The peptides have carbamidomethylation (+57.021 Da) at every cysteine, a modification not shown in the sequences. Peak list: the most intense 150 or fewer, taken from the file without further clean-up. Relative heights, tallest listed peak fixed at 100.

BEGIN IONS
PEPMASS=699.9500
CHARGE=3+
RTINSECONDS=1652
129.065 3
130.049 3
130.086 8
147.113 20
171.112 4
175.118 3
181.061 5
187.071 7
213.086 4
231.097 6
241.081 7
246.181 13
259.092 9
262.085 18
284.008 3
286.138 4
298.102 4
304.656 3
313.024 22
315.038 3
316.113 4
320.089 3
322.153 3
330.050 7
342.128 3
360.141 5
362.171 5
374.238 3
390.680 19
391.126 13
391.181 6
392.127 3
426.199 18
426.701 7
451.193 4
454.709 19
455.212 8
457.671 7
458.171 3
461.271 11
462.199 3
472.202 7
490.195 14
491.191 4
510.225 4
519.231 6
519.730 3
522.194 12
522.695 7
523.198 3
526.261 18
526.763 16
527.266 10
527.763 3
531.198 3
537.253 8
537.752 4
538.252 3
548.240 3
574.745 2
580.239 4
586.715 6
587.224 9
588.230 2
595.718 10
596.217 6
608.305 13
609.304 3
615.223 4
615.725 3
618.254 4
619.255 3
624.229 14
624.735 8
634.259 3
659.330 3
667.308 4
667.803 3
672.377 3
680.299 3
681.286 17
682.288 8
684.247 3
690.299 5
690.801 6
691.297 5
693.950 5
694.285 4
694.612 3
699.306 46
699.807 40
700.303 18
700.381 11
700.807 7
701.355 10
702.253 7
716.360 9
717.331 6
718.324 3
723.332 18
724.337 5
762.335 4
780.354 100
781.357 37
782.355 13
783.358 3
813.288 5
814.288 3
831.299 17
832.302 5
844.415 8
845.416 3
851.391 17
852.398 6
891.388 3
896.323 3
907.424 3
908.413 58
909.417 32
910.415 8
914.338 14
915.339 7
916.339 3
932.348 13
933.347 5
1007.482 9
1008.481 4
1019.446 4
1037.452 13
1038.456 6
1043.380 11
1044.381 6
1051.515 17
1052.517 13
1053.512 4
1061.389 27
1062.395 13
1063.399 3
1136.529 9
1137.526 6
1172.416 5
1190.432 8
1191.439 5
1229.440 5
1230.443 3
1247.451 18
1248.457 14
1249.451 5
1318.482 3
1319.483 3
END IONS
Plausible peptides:
1. IGDGEDDETEEGAGDM(ox)SQVK [99%]
PTMs: oxidation on M16
Formula: C81H128N22O41S
Error: -2.2 ppm
Protein match: C-Jun-amino-terminal kinase-interacting protein 3 (MAPK8IP3, Q9UPT6)
Precursor neutral mass: 2096.828 Da
Identified fragments:
y1 147.11
y2 246.18
y3 374.24
y4 461.27
y5 608.31
y5++ 304.66
y6 723.33
y6++ 362.17
y7 780.35
y7++ 390.68
y8 851.39
y8++ 426.20
y9 908.41
y9++ 454.71
y10 1037.45
y10++ 519.23
b2 171.11
b3 286.14
b5 472.20
b6 587.22
b7 702.25
b8 831.30
b9 932.35
b10 1061.39
b11 1190.43
b12 1247.45
b13 1318.48
y1-NH3 130.09
y6-CH4SO 659.33
y7-CH4SO 716.36
y7-H2O 762.34
y9-CH4SO 844.42
y9-NH3 891.39
y10-H2O 1019.45
y10-H2O++ 510.23
y11-H2O++ 574.75
b7-H2O 684.25
b8-H2O 813.29
b9-H2O 914.34
b10-H2O 1043.38
b11-H2O 1172.42
b12-H2O 1229.44
p-H2O+++ 693.95
int(GA) 129.07
int(GE) 187.07
int(ET-H2O) 213.09
int(ET) 231.10
int(EE-H2O) 241.08
int(EE) 259.09
int(EEG-H2O) 298.10
int(EEG) 316.11
int(GDM(ox)) 320.09
int(ETE-H2O) 342.13
int(ETE) 360.14
int(AGDM(ox)) 391.13
int(M(ox)SQV) 462.20
y7++ iso1 391.18
int(AGDM(ox)) iso1 392.13
y8++ iso1 426.70
y9++ iso1 455.21
y10++ iso1 519.73
b6 iso1 588.23
y5 iso1 609.30
p-H2O+++ iso1 694.29
y6 iso1 724.34
y7 iso1 781.36
y7 iso2 782.36
y7 iso3 783.36
b8-H2O iso1 814.29
b8 iso1 832.30
y9-CH4SO iso1 845.42
y8 iso1 852.40
y9 iso1 909.42
y9 iso2 910.42
b9-H2O iso1 915.34
b9-H2O iso2 916.34
b9 iso1 933.35
y10 iso1 1038.46
b10-H2O iso1 1044.38
b10 iso1 1062.40
b10 iso2 1063.40
b11 iso1 1191.44
b12-H2O iso1 1230.44
b12 iso1 1248.46
b12 iso2 1249.45
b13 iso1 1319.48

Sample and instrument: Species: Homo sapiens. Proteolytic enzyme: trypsin. Fragmented by HCD.